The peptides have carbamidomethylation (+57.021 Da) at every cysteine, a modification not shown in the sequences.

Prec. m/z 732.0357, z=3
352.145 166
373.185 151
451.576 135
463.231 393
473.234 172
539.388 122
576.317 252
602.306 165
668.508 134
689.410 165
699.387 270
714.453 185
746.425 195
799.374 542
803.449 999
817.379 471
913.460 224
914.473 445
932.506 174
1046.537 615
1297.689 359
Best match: QMLDLESLAFDQGGLLMANK
How sure: strong, 90%
Mods: none
Elemental formula: C95H156N24O31S2
Theoretical neutral mass: 2193.0810 Da
Explained intensity: 67%
Measured neutral mass: 2193.085 Da
Ion assignments: 373.19 [b3] | 463.23 [y4] | 576.32 [y5] | 689.41 [y6] | 746.43 [y7] | 799.37 [b7-H2O] | 803.45 [y8] | 817.38 [b7] | 914.47 [y9-NH3] | 1046.54 [y10]

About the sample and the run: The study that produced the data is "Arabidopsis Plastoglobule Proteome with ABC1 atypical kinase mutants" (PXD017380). Taxon: Arabidopsis thaliana. Sample conditions: strain: Col-0; time: 2.5 weeks growth; medium: soil, 16 hour photoperiod. Digestion protease: trypsin. Spectrometer: Q Exactive.